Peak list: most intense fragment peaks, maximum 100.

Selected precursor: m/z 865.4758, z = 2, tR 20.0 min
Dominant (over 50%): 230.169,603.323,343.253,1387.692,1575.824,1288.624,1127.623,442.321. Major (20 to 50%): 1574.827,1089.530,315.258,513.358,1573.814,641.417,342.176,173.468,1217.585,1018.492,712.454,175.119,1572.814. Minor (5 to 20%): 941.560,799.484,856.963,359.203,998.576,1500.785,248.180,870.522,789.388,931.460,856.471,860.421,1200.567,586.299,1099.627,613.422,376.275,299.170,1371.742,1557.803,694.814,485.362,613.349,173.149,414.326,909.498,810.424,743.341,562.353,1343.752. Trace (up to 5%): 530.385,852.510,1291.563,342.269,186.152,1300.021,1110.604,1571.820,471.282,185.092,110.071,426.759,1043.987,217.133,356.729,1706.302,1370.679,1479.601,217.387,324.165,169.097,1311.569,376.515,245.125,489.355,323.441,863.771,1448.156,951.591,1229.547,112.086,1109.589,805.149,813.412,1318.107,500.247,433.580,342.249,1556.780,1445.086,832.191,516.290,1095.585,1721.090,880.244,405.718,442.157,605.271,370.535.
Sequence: (tmt)-IVAQASAAGEPFPSR
P(correct): 99%
Monoisotopic mass: 1728.9362 Da
Precursor mass error: +0.5 ppm
Bonds covered: 12 of 14
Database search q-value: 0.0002
From protein: C2H2-type domain-containing protein (CTHT_0054450, G0SBQ9)
Protein's organism: Chaetomium thermophilum
Neutral mass: 1728.937 Da
Order not shown by the fragments: P11-F12, P13-S14
Ions assigned: 112.086 imm. R-NH3 | 175.119 y1 | 185.092 int PS | 230.169 whole tag | 245.125 y2-NH3 | 299.170 int VAQ | 315.258 a1 | 342.176 y3-NH3 | 343.253 b1 | 359.203 y3 | 414.326 a2 | 442.321 b2 | 485.362 a3 | 513.358 b3 | 586.299 y5-NH3 | 603.323 y5 | 613.422 a4 | 641.417 b4 | 712.454 b5 | 789.388 y7 | 799.484 b6 | 852.510 b7-H2O | 856.471 parent-H2O++ | 856.963 parent-NH3++ | 860.421 y8 | 870.522 b7 | 931.460 y9 | 941.560 b8 | 998.576 b9 | 1018.492 y10 | 1089.530 y11 | 1099.627 a10 | 1110.604 b10-NH3 | 1127.623 b10 | 1200.567 y12-NH3 | 1217.585 y12 | 1288.624 y13 | 1343.752 a12 | 1371.742 b12 | 1387.692 y14

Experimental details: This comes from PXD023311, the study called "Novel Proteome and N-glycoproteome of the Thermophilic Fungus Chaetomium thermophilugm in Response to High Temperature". Derived from Thermochaetoides thermophila. Conditions of this sample: strain: CGMCC 3.17990; material: mycelium; medium: CCM medium; time: 3 days growth; temperature: 30, 50 and 55 °C mixed in one TMT set; fraction: 10. Digestion: trypsin. Tandem mass spectra were obtained on Q Exactive Plus by means of HCD fragmentation.